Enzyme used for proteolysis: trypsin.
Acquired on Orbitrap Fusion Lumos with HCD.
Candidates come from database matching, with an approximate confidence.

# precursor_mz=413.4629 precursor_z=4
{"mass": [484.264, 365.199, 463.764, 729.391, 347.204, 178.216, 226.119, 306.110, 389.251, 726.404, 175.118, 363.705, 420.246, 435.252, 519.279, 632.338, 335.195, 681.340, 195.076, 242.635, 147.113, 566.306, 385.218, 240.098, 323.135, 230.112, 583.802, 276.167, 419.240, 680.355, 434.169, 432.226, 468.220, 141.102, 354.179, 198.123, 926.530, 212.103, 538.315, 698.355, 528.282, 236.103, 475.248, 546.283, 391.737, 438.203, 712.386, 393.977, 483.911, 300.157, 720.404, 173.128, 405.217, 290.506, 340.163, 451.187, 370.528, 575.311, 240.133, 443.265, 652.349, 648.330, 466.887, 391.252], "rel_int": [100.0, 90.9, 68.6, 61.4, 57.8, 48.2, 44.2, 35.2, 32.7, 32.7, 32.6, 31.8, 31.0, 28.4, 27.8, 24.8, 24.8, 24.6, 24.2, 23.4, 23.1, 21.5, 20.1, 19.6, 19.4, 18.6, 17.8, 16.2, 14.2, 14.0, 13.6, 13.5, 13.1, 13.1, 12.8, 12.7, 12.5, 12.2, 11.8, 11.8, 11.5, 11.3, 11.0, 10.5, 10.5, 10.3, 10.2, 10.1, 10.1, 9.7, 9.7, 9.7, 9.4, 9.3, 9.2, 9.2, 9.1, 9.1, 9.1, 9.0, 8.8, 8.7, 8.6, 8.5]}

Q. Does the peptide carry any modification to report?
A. Reportable modification: yes; a diglycine remnant of ubiquitin on K9.

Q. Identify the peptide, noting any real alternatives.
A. NPQQQESLK[GG]HATR
Confidence: 99%

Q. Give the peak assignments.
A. y1+ = 175.118, b2-NH3+ = 195.076, b2+ = 212.103, y4++ = 242.635, y2+ = 276.167, b3-NH3+ = 323.135, b3+ = 340.163, y3+ = 347.204, PQQ internal = 354.179, y5++ = 363.705, y6++ = 420.246, SLK[GG] internal = 443.265, y7++ = 463.764, b4+ = 468.220, y4+ = 484.264, y8-H2O++ = 519.279, y8++ = 528.282, y9-NH3++ = 583.802, y5+ = 726.404, y7+ = 926.530

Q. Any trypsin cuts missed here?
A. Count: 0.

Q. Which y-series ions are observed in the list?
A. y1, y2, y3, y4, y5, y6, y7 and y8.

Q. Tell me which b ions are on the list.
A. b2, b3 and b4.